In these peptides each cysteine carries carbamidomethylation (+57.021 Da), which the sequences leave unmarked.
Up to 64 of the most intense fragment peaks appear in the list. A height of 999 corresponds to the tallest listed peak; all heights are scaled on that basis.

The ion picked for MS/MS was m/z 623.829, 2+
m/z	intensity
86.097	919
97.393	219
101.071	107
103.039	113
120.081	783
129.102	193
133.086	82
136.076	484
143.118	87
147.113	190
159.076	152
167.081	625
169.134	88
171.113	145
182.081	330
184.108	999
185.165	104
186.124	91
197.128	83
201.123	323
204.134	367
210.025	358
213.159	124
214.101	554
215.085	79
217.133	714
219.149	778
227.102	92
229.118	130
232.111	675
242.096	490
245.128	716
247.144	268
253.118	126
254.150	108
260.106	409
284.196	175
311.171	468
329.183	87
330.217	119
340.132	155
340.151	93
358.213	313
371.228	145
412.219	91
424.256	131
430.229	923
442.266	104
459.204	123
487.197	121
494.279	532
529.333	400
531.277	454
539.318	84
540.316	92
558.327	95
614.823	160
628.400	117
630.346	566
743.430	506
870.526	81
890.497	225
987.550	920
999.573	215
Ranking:
* QMPFLVTPEGK (moderate, 70%)
* QMPFIVTPEGK (very low, 25%)
Fragment assignments under the best match:
147.113	y1
204.134	y2
430.229	y4
531.277	y5
630.346	y6
743.430	y7
890.497	y8
987.550	y9
494.279	y9^2
260.106	b2
129.102	y1-18
186.124	y2-18
412.219	y4-18
242.096	b2-18
340.132	b3-17
487.197	b4-17
101.071	a1
232.111	a2
614.823	precursor-18^2
185.165	int. LV-28
201.123	int. VT
213.159	int. LV
217.133	int. PF-28
227.102	int. PE
245.128	int. PF
358.213	int. PFL
558.327	int. PFLVT
86.097	immonium L/I
120.081	immonium F

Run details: The sample under study is from Porites lobata. Recorded for this sample: material: coral fragment; extract: host S9 post-mitochondrial protein fraction, tryptic digest. Cleaved with trypsin. Acquired on Q Exactive with HCD.